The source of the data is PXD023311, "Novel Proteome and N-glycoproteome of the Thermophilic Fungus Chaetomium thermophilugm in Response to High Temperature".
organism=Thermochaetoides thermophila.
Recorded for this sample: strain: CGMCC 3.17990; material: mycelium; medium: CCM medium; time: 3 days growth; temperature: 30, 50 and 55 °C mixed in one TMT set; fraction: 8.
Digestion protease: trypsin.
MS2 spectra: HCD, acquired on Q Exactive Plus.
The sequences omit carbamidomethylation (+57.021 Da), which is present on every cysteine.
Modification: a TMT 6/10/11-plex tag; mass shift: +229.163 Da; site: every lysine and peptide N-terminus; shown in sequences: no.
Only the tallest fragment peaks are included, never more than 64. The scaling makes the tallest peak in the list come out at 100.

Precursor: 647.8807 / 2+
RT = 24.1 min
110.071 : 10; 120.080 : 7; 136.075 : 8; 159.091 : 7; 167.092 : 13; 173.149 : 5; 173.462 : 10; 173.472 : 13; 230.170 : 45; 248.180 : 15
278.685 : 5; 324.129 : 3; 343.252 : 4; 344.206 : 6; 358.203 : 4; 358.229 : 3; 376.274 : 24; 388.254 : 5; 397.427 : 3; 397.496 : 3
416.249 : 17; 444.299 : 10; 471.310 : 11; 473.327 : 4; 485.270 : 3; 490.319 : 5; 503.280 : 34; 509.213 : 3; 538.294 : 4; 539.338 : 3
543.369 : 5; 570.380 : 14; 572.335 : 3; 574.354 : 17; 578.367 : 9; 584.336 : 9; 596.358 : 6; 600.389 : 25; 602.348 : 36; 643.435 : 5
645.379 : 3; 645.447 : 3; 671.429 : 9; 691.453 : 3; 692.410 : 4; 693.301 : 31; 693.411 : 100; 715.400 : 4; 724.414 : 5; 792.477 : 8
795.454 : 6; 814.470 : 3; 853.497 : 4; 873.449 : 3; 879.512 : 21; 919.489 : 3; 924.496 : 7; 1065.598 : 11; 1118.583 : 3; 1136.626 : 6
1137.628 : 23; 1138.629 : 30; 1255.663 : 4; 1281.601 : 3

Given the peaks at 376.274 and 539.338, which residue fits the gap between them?
The observed gap, 163.064, agrees with the residue mass of tyrosine (Y), 163.063.

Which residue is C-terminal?
K = lysine.

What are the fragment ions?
{"376.274": "y1+", "539.338": "y2+", "596.358": "y3+", "693.411": "y4+", "792.477": "y5+", "879.512": "y6+", "416.249": "b1+", "503.280": "b2+", "602.348": "b3+", "919.489": "b6+", "485.270": "b2-H2O+", "584.336": "b3-H2O+", "388.254": "a1+", "574.354": "a3+", "136.075": "Imm-Y", "159.091": "Imm-W", "230.170": "tag ion"}

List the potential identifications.
#1 WSVPGYK (high)

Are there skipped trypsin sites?
Missed sites: 0.